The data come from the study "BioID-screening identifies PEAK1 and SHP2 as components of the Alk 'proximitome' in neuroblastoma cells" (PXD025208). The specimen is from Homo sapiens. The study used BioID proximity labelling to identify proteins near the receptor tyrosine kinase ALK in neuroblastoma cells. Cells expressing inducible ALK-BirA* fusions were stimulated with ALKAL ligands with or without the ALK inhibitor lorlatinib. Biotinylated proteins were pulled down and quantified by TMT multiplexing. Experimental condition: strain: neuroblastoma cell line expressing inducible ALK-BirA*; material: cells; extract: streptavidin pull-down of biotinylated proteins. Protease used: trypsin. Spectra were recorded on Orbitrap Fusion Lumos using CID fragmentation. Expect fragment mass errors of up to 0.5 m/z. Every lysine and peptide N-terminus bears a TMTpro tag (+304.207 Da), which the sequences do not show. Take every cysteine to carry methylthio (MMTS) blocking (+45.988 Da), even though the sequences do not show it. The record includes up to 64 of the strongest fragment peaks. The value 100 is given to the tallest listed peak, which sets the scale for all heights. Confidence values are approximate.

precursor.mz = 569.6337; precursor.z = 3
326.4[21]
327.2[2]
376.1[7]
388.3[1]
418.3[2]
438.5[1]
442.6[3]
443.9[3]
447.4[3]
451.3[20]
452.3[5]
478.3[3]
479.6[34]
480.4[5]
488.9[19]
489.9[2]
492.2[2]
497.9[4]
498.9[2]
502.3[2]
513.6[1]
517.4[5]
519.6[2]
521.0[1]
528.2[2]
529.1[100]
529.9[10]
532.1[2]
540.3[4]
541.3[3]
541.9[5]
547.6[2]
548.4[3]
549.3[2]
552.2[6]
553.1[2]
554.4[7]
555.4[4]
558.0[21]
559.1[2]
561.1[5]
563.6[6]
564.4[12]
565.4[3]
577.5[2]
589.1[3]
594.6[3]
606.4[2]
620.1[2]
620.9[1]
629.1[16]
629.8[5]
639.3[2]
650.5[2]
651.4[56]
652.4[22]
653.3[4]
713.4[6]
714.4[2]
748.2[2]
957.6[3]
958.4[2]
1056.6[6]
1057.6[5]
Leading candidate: NWSNSTCLK
Probability: 90%
Modified residues: only the fixed ones
Calculated mass: 1705.8777 Da
Precursor error: +0.9 ppm
Bond coverage: 4 of 8
Measured neutral mass: 1705.879 Da
Stretches of unproven order: N1-S5
Ions assigned: 447.4 (b5++); 451.3 (y1+); 452.3 (y1+ isotope); 488.9 (b6-H2O++); 497.9 (b6++); 564.4 (y2+); 565.4 (y2+ isotope); 629.1 (b8++); 713.4 (y3+); 714.4 (y3+ isotope)